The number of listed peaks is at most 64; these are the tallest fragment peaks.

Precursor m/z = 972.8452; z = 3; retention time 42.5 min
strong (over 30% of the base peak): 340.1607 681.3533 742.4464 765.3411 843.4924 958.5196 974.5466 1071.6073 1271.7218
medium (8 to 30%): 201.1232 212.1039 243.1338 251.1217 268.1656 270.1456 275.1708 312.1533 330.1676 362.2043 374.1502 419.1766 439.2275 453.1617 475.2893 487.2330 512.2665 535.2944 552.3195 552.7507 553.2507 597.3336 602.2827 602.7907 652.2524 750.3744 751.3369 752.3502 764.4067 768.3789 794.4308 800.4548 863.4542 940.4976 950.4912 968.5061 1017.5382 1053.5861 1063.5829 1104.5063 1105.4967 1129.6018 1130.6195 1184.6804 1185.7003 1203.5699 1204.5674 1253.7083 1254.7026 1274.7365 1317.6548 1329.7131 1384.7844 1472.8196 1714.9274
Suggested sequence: FMC(pam)AQLPNQVLESISIIDTPGILSGAK
Match confidence: 99%
Modified residues: propionamide on C3; Elemental formula: C129H214N32O40S2; Theoretical neutral mass: 2915.5137 Da; Matched intensity: 66%; Bond coverage: 15 of 26; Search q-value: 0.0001; Taxon: Mus musculus; Residues whose order the peaks leave open: F1-C3, A4-Q5, P7-Q9, L11-S13, P20-I22, G25-K27
Marked peaks: y(3) 275.17 | y(4) 362.20 | y(5) 475.29 | y(8) 742.45 | y(9) 843.49 | y(10) 958.52 | y(11) 1071.61 | y(12) 1184.68 | y(13) 1271.72 | y(14) 1384.78 | b(3) 453.16 | b(5) 652.25 | b(6) 765.34 | b(9) 1104.51 | b(10) 1203.57 | y(2)-NH3 201.12 | y(10)-H2O 940.50 | y(11)-H2O 1053.59 | y(13)-H2O 1253.71 | y(13)-NH3 1254.70 | a(2) 251.12 | int(PN) 212.10 | int(LE) 243.13 | int(PGI) 268.17 | int(LES-H2O) 312.15 | int(LES) 330.17 | int(PNQ) 340.16 | int(C(pam)AQ) 374.15 | int(PNQV) 439.23 | int(C(pam)AQL) 487.23 | int(PNQVLE) 681.35 | b(10)+i 1204.57

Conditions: In terms of species, the sample is from Mus musculus. Exosome pellets from ultracentrifugation, lysed, 50 µg run on SDS-PAGE, lanes cut into 10 slices, reduced, alkylated, in-gel trypsin digest, C18 tip desalting; nanoLC on PepMap C18 25 cm column, 60 min gradient, Orbitrap Exploris 240. Sample details: strain: C2C12A2 myoblast subclone; material: small extracellular vesicles (exosomes) from culture supernatant; extract: ultracentrifugation exosome pellet, SDS-PAGE in-gel trypsin digest. Digestion was done with trypsin. The spectra come from Orbitrap Exploris 240, and fragmentation was by HCD.